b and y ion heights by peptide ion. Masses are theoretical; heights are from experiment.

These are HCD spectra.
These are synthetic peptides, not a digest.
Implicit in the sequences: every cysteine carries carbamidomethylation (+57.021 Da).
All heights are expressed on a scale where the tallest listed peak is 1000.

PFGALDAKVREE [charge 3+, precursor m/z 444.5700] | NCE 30
148.060, 20 <y1>
245.128, 120 <b2>
302.150, 90 <b3>
330.687, 170 <y5^2>
366.206, 730 <y6^2>
373.187, 170 <b4>
423.719, 110 <y7^2>
433.204, 190 <y3>
480.261, 180 <y8^2>
486.271, 130 <b5>
515.780, 150 <y9^2>
532.273, 760 <y4>
544.291, 1000 <y10^2>
601.298, 170 <b6>
617.825, 960 <y11^2>
660.367, 300 <y5>
731.405, 260 <y6>
846.432, 400 <y7>
959.516, 90 <y8>

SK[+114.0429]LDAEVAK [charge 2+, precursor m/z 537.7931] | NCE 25
147.113, 100 <y1>
218.150, 110 <y2>
317.218, 60 <y3>
330.177, 270 <b2>
443.261, 140 <b3>
446.261, 40 <y4>
494.277, 130 <y8^2>
517.298, 100 <y5>
558.288, 50 <b4>
629.325, 20 <b5>
632.325, 290 <y6>
745.409, 1000 <y7>
758.368, 70 <b6>
857.436, 80 <b7>
928.473, 70 <b8>

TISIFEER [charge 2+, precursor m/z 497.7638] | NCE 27
175.119, 20 <y1>
215.139, 190 <b2>
302.171, 40 <b3>
304.162, 40 <y2>
433.204, 30 <y3>
580.273, 170 <y4>
693.357, 80 <y5>
780.389, 1000 <y6>

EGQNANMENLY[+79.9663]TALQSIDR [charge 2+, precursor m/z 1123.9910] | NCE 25
175.119, 210 <y1>
290.146, 350 <y2>
403.230, 130 <y3>
490.262, 660 <y4>
500.210, 160 <b5>
614.253, 140 <b6>
618.321, 720 <y5>
731.405, 660 <y6>
802.442, 360 <y7>
903.489, 890 <y8>
966.930, 160 <y16^2>
1146.519, 1000 <y9>
1259.603, 560 <y10>
1373.646, 770 <y11>
1502.689, 540 <y12>
1633.729, 190 <y13>
1747.772, 180 <y14>

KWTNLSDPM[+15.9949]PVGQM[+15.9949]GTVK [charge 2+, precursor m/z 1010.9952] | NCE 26
315.182, 37 <b2>
404.250, 37 <y4>
551.286, 74 <y5>
643.356, 111 <b5>
730.388, 74 <b6>
736.366, 185 <y7>
845.415, 1000 <b7>
932.487, 222 <y9>
937.942, 37 <b17^2>
1089.503, 111 <b9>
1176.575, 741 <y11>
1285.625, 74 <b11>
1291.602, 74 <y12>
1378.634, 148 <y13>

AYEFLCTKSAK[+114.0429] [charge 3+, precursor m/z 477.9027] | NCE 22
235.108, 780 <b2>
261.156, 290 <y1>
324.687, 20 <y5^2>
332.193, 50 <y2>
364.150, 190 <b3>
404.703, 200 <y6^2>
419.225, 100 <y3>
461.245, 350 <y7^2>
511.219, 50 <b4>
534.779, 510 <y8^2>
547.320, 80 <y4>
599.300, 1000 <y9^2>
624.303, 80 <b5>
648.367, 260 <y5>
680.832, 180 <y10^2>
808.398, 470 <y6>
921.482, 200 <y7>
1068.551, 10 <y8>

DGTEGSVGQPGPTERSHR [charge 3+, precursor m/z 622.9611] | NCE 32
173.056, 30 <b2>
175.119, 80 <y1>
274.103, 90 <b3>
403.146, 10 <b4>
441.731, 10 <y7^2>
470.241, 30 <y8^2>
518.768, 360 <y9^2>
555.311, 20 <y4>
582.797, 50 <y10^2>
611.308, 610 <y11^2>
660.842, 240 <y12^2>
704.358, 270 <y13^2>
732.869, 1000 <y14^2>
797.390, 370 <y15^2>
847.914, 30 <y16^2>

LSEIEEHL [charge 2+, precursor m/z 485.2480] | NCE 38
132.102, 30 <y1>
201.123, 160 <b2>
269.161, 1000 <y2>
330.166, 100 <b3>
398.203, 230 <y3>
527.246, 260 <y4>
640.330, 180 <y5>
769.373, 80 <y6>
838.394, 50 <b7>
856.405, 170 <y7>

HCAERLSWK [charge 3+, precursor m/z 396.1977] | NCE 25
147.113, 220 <y1>
298.097, 140 <b2>
327.642, 90 <b5^2>
333.192, 50 <y2>
345.208, 70 <y5^2>
369.134, 30 <b3>
384.185, 50 <b6^2>
409.730, 20 <y6^2>
420.224, 60 <y3>
427.701, 380 <b7^2>
445.248, 260 <y7^2>
498.177, 40 <b4>
520.740, 440 <b8^2>
525.263, 1000 <y8^2>
533.308, 50 <y4>
818.452, 10 <y6>
854.394, 110 <b7>

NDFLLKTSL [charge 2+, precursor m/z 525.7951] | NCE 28
132.102, 180 <y1>
219.134, 190 <y2>
230.077, 980 <b2>
320.182, 80 <y3>
377.146, 970 <b3>
411.260, 40 <y7^2>
448.277, 640 <y4>
490.230, 160 <b4>
561.361, 1000 <y5>
603.314, 60 <b5>
674.445, 800 <y6>
821.513, 670 <y7>
832.456, 100 <b7>
919.488, 90 <b8>
936.540, 90 <y8>

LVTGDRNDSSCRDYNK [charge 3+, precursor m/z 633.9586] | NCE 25
147.113, 70 <y1>
213.160, 170 <b2>
314.207, 10 <b3>
424.219, 90 <y3>
486.256, 20 <b5>
515.225, 330 <y8^2>
539.246, 10 <y4>
707.810, 70 <y11^2>
738.828, 230 <b13^2>
793.834, 80 <y13^2>
820.360, 40 <b14^2>
844.358, 1000 <y14^2>
871.427, 190 <b8>
877.382, 250 <b15^2>
893.892, 80 <y15^2>

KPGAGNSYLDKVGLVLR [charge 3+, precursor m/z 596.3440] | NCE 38
175.119, 390 <y1>
226.155, 70 <b2>
288.203, 70 <y2>
306.659, 10 <b7^2>
354.214, 10 <b4>
387.271, 90 <y3>
392.774, 40 <y7^2>
450.287, 10 <y8^2>
500.355, 90 <y4>
525.278, 50 <b6>
557.377, 1000 <y5>
588.361, 20 <y10^2>
612.310, 150 <b7>
615.828, 20 <b12^2>
631.877, 30 <y11^2>
644.338, 10 <b13^2>
656.445, 620 <y6>
688.898, 20 <y12^2>
717.409, 40 <y13^2>
752.928, 50 <y14^2>
775.373, 140 <b8>
781.438, 100 <y15^2>
784.540, 340 <y7>
829.965, 120 <y16^2>
888.457, 70 <b9>
899.567, 390 <y8>
1003.484, 140 <b10>
1012.651, 210 <y9>
1131.579, 20 <b11>
1175.715, 80 <y10>
1262.747, 70 <y11>
1376.790, 20 <y12>
1433.811, 20 <y13>
1561.870, 10 <y15>

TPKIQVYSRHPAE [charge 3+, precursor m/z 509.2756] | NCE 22
316.150, 750 <y3>
605.838, 1000 <b10^2>

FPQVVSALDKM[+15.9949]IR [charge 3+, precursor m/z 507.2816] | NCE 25
245.128, 200 <b2>
282.170, 100 <y4^2>
475.260, 150 <y8^2>
524.795, 350 <y9^2>
563.333, 50 <y4>
574.329, 500 <y10^2>
638.358, 1000 <y11^2>
678.360, 150 <y5>
686.884, 800 <y12^2>